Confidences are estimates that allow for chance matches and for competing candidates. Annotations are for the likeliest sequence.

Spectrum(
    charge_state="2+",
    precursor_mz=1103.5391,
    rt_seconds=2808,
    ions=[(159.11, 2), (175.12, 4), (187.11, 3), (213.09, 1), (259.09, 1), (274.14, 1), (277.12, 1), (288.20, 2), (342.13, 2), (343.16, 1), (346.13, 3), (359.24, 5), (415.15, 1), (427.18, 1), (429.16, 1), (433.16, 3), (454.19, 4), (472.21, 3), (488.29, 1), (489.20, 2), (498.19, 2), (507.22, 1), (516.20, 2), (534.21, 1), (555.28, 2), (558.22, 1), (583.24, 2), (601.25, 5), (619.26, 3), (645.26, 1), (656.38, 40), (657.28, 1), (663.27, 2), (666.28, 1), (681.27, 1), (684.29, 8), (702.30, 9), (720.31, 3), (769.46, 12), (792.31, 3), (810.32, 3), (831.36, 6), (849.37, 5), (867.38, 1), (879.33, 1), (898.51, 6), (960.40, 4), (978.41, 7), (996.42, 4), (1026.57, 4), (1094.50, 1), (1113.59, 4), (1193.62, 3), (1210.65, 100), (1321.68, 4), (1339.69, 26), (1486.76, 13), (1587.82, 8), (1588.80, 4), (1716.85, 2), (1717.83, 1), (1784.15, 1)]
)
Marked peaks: 175.12 y1 | 288.20 y2 | 359.24 y3 | 488.29 y4 | 656.38 y6 | 769.46 y7 | 898.51 y8 | 1026.57 y9 | 1113.59 y10 | 1210.65 y11 | 1339.69 y12 | 1486.76 y13 | 1587.82 y14 | 1716.85 y15 | 187.11 b2 | 274.14 b3 | 619.26 b6 | 720.31 b7 | 867.38 b8 | 996.42 b9 | 1193.62 y11-NH3 | 1321.68 y12-H2O | 343.16 b4-H2O | 472.21 b5-H2O | 601.25 b6-H2O | 702.30 b7-H2O | 849.37 b8-H2O | 978.41 b9-H2O | 159.11 a2 | 259.09 int(EE) | 277.12 int(FE) | 346.13 int(SEE) | 433.16 int(SSEE) | 555.28 int(PSQEL)
Candidates:
1) SVSSEETFEPSQELPAEALR (99%)
Formula: C94H148N24O37; Theoretical neutral mass: 2205.0437 Da; Backbone bonds with an ion: 16 of 19; Protein match: Glycogenin-2 (GYG2, O15488); Position in protein: 420-439; Organism: Homo sapiens; Observed mass: 2205.064 Da

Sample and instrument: Organism(s): Homo sapiens. Method used for fragmentation: HCD.